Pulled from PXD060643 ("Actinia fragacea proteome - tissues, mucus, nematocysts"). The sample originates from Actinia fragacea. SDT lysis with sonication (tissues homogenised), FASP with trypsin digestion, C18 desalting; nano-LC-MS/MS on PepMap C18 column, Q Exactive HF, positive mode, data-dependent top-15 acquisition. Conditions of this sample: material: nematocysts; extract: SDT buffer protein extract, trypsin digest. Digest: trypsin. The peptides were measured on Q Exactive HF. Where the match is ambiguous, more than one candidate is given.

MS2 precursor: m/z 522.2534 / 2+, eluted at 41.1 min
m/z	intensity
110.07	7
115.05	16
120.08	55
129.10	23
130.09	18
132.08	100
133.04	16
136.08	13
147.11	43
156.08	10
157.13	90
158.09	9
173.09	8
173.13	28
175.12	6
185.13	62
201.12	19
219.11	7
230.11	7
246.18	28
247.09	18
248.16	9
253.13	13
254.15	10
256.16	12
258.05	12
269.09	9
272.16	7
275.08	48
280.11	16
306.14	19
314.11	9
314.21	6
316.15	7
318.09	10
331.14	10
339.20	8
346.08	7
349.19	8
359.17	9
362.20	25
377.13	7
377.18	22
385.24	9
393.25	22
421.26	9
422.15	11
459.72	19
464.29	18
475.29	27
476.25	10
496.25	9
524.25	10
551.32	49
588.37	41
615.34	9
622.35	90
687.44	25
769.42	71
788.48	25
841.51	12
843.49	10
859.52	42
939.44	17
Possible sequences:
* NC(+57.02)FASAFVK - 99%
Modifications: carbamidomethylation on C2; Bond coverage: 7 of 8; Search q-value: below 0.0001; Protein match: Arp2/3 complex 34 kDa subunit (LOC116308718, A0A6P8J5R1); Protein positions: 117-125
Fragment annotation: [(120.08, "F immonium"), (129.10, "y1-H2O"), (130.09, "y1-NH3"), (133.04, "C(cam) immonium"), (147.11, "y1"), (230.11, "int ASA"), (246.18, "y2"), (247.09, "a2"), (258.05, "b2-NH3"), (275.08, "b2"), (306.14, "int FAS"), (377.18, "int FASA"), (393.25, "y3"), (422.15, "b3"), (464.29, "y4"), (551.32, "y5"), (622.35, "y6"), (769.42, "y7")]